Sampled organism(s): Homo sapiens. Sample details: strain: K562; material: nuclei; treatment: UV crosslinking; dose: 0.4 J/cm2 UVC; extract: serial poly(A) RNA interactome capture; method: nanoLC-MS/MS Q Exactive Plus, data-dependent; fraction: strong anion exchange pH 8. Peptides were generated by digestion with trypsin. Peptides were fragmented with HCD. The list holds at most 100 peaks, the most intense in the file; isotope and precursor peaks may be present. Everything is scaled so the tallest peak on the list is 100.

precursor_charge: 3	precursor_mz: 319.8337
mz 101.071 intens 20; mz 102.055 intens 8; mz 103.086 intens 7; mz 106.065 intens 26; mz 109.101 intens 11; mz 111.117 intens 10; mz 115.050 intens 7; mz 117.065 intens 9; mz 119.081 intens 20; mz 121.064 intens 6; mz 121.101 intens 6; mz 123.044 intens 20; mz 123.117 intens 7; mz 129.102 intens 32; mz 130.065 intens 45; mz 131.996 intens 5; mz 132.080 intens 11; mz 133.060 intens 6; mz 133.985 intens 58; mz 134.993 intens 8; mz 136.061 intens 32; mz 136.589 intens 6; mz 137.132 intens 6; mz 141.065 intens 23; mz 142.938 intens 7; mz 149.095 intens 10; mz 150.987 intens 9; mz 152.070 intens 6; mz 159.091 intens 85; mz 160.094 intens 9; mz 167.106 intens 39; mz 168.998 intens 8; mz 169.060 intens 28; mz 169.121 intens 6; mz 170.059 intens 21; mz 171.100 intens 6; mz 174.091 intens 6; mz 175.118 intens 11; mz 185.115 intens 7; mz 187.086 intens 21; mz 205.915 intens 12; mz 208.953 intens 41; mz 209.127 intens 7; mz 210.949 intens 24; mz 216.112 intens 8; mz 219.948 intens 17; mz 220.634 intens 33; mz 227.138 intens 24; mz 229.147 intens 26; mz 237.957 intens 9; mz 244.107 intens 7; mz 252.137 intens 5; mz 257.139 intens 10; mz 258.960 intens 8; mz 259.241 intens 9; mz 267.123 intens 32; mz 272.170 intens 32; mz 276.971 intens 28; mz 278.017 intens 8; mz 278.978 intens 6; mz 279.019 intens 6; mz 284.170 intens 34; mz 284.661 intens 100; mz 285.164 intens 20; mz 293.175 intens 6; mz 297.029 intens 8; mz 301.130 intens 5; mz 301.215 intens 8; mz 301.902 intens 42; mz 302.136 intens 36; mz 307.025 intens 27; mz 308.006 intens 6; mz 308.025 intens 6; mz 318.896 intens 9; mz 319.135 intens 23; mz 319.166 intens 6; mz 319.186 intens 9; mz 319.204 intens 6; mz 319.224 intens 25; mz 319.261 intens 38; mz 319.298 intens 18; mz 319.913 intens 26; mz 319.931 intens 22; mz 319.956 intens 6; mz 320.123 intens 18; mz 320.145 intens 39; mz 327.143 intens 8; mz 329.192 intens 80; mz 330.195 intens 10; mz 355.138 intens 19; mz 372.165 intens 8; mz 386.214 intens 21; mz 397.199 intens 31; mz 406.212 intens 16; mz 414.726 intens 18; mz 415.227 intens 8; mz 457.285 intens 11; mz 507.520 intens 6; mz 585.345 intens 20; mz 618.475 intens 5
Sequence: EGWQKGPR - confident
Chemical formula: C42H64N14O12
Calculated mass: 956.4828 Da
Error: -3.7 ppm
Intensity explained: 33%
Peak identities: 175.118 -> y1, 272.170 -> y2, 136.589 -> y2++, 329.192 -> y3, 457.285 -> y4, 229.147 -> y4++, 585.345 -> y5, 293.175 -> y5++, 386.214 -> y6++, 414.726 -> y7++, 220.634 -> y4-NH3++, 284.661 -> y5-NH3++, 406.212 -> y7-NH3++, 169.060 -> b2-H2O, 355.138 -> b3-H2O, 102.055 -> a1, 372.165 -> internal-GWQ, 101.071 -> imm(Q), 159.091 -> imm(W), 160.094 -> imm(W) isotope, 285.164 -> y5-NH3++ isotope, 330.195 -> y3 isotope, 415.227 -> y7++ isotope